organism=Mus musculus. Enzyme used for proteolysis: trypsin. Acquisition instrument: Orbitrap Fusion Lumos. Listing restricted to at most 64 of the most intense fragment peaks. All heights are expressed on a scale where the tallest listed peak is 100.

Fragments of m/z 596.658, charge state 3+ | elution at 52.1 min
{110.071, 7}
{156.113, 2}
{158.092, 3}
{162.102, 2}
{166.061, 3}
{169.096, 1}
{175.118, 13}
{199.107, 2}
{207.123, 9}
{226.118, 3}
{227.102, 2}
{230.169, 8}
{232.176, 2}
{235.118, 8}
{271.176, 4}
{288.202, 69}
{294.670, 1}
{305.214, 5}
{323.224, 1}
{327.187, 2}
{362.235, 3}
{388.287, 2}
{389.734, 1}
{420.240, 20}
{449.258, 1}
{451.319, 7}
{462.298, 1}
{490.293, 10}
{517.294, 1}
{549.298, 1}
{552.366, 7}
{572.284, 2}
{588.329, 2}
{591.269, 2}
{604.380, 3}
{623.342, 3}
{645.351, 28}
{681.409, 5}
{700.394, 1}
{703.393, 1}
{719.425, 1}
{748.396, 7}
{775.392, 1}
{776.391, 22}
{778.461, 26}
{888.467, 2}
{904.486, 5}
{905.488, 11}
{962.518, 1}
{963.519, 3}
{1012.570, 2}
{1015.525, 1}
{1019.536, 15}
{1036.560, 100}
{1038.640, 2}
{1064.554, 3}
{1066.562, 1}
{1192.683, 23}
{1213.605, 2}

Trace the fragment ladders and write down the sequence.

The 3+ precursor ion, m/z 596.658, has neutral mass 1786.952 Da.

Stepping through the y ions from the C-terminus, beginning from water plus a proton (19.018):
y1 451.319: +432.301 = K(+304.21)
y2 552.366: +101.047 = T
y3 681.409: +129.043 = E
y4 778.461: +97.052 = P
y6 1012.570: +234.109 = a gap (could be A + Y, or F + S, or H + P, in either order)
From the last y ion to the whole peptide (MH+): 775.39 = residues not identified by this step

Starting from a proton (1.007), the b series reads from the N-terminus:
b1 420.240: +419.233 = D with the terminal +304.21
b2 517.294: +97.054 = P
b3 588.329: +71.035 = A
b4 645.351: +57.022 = G
b5 776.391: +131.040 = M

From these steps alone: (+304.21)-DPAGM[234.109]PETK(+304.21).

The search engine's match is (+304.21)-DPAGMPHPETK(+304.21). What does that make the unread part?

234.109 Da is PH, whose residues add up to 234.112.
Its calculated mass is 1786.953 Da, and the precursor gives 1786.952.

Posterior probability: 0.99
Fragment matches: 110.071 (H immonium), 226.118 (int PAG), 305.214 (whole tag), 389.734 (y4^2), 420.240 (b1), 449.258 (y5-H2O^2), 451.319 (y1), 517.294 (b2), 552.366 (y2), 588.329 (b3), 591.269 (int PAGMPH), 645.351 (b4), 681.409 (y3), 748.396 (a5), 776.391 (b5), 778.461 (y4), 1012.570 (y6)